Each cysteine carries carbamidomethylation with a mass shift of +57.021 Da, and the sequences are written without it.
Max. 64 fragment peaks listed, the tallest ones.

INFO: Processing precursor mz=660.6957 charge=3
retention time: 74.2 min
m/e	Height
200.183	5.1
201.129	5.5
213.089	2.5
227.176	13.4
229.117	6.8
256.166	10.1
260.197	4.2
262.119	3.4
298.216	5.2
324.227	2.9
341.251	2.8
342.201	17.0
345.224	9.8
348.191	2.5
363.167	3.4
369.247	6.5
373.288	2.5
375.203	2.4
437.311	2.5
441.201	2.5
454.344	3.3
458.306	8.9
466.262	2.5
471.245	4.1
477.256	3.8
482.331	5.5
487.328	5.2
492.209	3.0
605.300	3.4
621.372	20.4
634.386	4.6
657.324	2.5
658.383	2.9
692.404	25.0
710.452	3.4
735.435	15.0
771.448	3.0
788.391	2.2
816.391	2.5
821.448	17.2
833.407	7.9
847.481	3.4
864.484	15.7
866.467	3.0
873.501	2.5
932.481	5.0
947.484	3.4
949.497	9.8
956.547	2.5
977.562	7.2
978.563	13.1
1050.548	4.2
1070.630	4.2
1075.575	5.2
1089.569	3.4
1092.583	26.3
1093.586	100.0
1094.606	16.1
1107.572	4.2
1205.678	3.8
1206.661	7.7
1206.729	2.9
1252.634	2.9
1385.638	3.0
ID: LAALLLDYGTQEAYLAVR
Match confidence: confident
Alternative assignments: none
Mods: none
Elemental formula: C91H146N22O27
Calculated mass: 1979.0728 Da
Explained intensity: 32%
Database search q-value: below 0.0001
Neutral mass: 1979.065 Da
Order taken from the database: L1-A3, L6-Y8, A16-R18
Interpreted peaks: 345.224 is y_3; 458.306 is y_4; 621.372 is y_5; 692.404 is y_6; 821.448 is y_7; 949.497 is y_8; 1050.548 is y_9; 1107.572 is y_10; 256.166 is b_3; 369.247 is b_4; 482.331 is b_5; 873.501 is b_8; 932.481 is y_8-NH3; 1089.569 is y_10-H2O; 1252.634 is y_11-H2O; 341.251 is a_4; 342.201 is LLD internal; 348.191 is AYL internal; 492.209 is QEAY internal

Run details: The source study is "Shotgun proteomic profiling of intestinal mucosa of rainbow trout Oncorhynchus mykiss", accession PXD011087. Sample species: Oncorhynchus mykiss. Conditions of this sample: material: posterior intestinal mucosa; treatment: mock exposure (sterile tryptic soya broth); time: 3 days post exposure; extract: FASP tryptic digest. Protein digestion was performed with trypsin. Mass spectrometer: TripleTOF 5600.